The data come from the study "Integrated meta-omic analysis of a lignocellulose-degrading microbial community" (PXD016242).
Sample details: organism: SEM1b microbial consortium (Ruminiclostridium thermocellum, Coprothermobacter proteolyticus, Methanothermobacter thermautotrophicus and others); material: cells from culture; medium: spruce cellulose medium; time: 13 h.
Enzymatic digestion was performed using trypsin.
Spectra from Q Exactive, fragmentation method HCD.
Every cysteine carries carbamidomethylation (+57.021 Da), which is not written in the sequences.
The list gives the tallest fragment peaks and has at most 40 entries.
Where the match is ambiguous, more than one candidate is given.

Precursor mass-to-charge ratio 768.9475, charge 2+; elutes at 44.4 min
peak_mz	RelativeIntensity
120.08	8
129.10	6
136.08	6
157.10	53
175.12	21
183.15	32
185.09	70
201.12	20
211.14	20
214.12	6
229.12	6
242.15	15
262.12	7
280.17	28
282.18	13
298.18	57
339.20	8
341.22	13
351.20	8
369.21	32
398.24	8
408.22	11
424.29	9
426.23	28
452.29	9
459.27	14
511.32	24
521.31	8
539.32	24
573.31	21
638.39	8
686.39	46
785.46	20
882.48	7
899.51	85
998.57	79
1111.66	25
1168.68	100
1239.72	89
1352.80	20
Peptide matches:
- SPIAGLVNVLNGNIR - very strong, 99%
Molecular formula: C67H117N21O20; Calculated mass: 1535.8784 Da; Error: +1.3 ppm; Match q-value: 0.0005; Protein match: Large ribosomal subunit protein uL10 (rplJ, A3DIZ2); Protein positions: 147-161; Protein's organism: Acetivibrio thermocellus; Measured neutral mass: 1535.880 Da
Annotated peaks:
157.10 → a2
175.12 → y1
183.15 → int PI-CO
185.09 → b2
211.14 → int PI
214.12 → int VN
242.15 → int IAG
280.17 → b3-H2O
282.18 → int PIA
298.18 → b3
339.20 → int PIAG
341.22 → a4
351.20 → b4-H2O
369.21 → b4
398.24 → a5
408.22 → b5-H2O
426.23 → b5
452.29 → int PIAGL
459.27 → y4
511.32 → a6
521.31 → b6-H2O
539.32 → b6
573.31 → y5
638.39 → b7
686.39 → y6
785.46 → y7
882.48 → y8-NH3
899.51 → y8
998.57 → y9
1111.66 → y10
1168.68 → y11
1239.72 → y12
1352.80 → y13